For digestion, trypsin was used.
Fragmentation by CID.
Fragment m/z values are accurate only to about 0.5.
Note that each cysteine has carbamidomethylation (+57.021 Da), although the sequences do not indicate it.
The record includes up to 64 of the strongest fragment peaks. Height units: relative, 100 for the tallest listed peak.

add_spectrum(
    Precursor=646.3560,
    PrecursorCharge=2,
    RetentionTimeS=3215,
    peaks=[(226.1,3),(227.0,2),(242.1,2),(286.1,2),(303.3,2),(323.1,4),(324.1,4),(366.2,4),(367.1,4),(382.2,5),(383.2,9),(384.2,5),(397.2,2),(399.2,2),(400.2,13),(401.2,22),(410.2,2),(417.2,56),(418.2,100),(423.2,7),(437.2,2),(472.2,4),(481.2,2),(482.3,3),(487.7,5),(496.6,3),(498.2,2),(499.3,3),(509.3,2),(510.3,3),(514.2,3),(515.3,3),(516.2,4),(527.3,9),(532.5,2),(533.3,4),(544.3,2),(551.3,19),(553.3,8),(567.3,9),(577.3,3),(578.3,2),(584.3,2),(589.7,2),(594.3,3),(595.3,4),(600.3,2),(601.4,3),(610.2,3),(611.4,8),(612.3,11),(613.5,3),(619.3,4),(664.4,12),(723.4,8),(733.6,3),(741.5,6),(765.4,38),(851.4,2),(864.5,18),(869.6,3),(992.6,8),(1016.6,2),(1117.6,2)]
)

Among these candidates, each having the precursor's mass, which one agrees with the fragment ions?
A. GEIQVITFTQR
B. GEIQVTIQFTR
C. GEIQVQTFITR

Chosen: B (GEIQVTIQFTR). Matches (b and y ions) = 11 for A, 14 for B and 9 for C.

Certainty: secure, 99%
Assigned peaks: 423.2 y3, 551.3 y4, 664.4 y5, 765.4 y6, 383.2 y6^2, 864.5 y7, 992.6 y8, 553.3 y9^2, 527.3 b5, 741.5 b7, 869.6 b8, 1016.6 b9, 1117.6 b10, 533.3 y4-H2O, 410.2 b4-H2O, 509.3 b5-H2O, 510.3 b5-NH3, 611.4 b6-NH3, 723.4 b7-H2O, 851.4 b8-H2O, 400.2 a4, 499.3 a5, 600.3 a6